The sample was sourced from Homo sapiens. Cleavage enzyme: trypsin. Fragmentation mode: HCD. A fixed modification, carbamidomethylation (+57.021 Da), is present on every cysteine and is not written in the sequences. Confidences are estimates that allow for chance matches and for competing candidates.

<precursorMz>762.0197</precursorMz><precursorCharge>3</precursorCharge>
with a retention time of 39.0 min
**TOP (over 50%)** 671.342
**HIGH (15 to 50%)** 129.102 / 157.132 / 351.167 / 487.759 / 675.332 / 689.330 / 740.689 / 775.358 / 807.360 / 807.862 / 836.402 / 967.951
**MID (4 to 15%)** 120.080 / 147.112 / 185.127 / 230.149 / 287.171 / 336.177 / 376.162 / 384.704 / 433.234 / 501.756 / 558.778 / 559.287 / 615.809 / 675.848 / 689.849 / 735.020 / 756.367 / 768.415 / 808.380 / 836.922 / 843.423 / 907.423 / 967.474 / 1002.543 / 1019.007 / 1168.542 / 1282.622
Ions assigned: 147.112: y1, 351.167: y3, 807.360: y13^2+, 185.127: b2, 671.342: b6, 336.177: b6^2+, 384.704: b7^2+, 433.234: b8^2+, 501.756: b9^2+, 558.778: b10^2+, 615.809: b11^2+, 689.330: b12^2+, 836.402: b14^2+, 129.102: y1-H2O, 230.149: y2-CH4SO, 287.171: y3-CH4SO, 775.358: y13-CH4SO^2+, 157.132: a2, 740.689: parent-CH4SO^3+, 376.162: NNF internal, 120.080: imm. F, 807.862: y13^2+ isotope
Best match: ALSQRDPPHNNFFFFDGM[Oxidation]K
Match probability: 0.99
Modifications: oxidation on M18 | Elemental formula: C104H146N28O29S | Theoretical neutral mass: 2283.0531 Da | Error: -6.9 ppm | Intensity explained: 70% | Bond coverage: 11 of 18 | Protein's organism: Homo sapiens | Stretches of unproven order: A1-L2, S3-D6, F15-D16, G17-M18